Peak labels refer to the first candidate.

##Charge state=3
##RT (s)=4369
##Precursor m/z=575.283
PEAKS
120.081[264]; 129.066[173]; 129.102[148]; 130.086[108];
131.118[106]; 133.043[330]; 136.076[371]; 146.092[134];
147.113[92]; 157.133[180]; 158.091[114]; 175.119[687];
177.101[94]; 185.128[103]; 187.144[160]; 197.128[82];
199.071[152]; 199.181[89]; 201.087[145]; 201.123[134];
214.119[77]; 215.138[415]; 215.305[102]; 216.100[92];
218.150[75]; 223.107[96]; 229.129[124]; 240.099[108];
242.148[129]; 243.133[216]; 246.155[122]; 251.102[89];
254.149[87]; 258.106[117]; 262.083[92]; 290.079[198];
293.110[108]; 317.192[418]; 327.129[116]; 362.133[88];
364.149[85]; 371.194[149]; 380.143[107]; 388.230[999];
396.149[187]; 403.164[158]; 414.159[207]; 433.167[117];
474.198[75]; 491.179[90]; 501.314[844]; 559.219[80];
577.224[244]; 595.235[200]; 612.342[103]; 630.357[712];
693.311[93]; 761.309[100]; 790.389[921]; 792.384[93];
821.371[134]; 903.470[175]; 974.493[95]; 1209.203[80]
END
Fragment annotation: y1 +R at 175.119, y2 +A at 246.155, y3 +A at 317.192, y4 +A at 388.230, y5 +L at 501.314, y6 +E at 630.357, y7 +C[Carbamidomethyl] at 790.389, y8 +L at 903.470, y9 +A at 974.493, b2 +LE at 243.133, b3 +Q at 371.194, b7 at 821.371, y1-NH3 at 158.091, y2-NH3 at 229.129, y6-H2O at 612.342, a2 at 215.138, int AL-CO at 157.133, int AL at 185.128, int EA at 201.087, int AAA at 214.119, int QS at 216.100, int SY-CO at 223.107, int EQ-H2O at 240.099, int SY at 251.102, int EQ at 258.106, int C[Carbamidomethyl]E-CO at 262.083, int C[Carbamidomethyl]E at 290.079, int SYE-H2O at 362.133, int YEA at 364.149, int SYE at 380.143, int LC[Carbamidomethyl]E at 403.164, int EALC[Carbamidomethyl] at 474.198, imm(C(cam)) at 133.043, imm(Y) at 136.076
Potential peptides:
- LEQSYEALC[Carbamidomethyl]ELAAAR | 99%
Molecular formula: C73H118N20O26S
Monoisotopic mass: 1722.8247 Da
Share of listed intensity explained: 69%
Bonds covered: 11 of 14
Protein: Spectrin beta chain, non-erythrocytic 2 (SPTBN2, O15020)
Residues: 619-633
Organism: Homo sapiens

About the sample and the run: The sample originates from Homo sapiens. Proteolysis was carried out with trypsin. Acquisition: HCD on Q Exactive HF.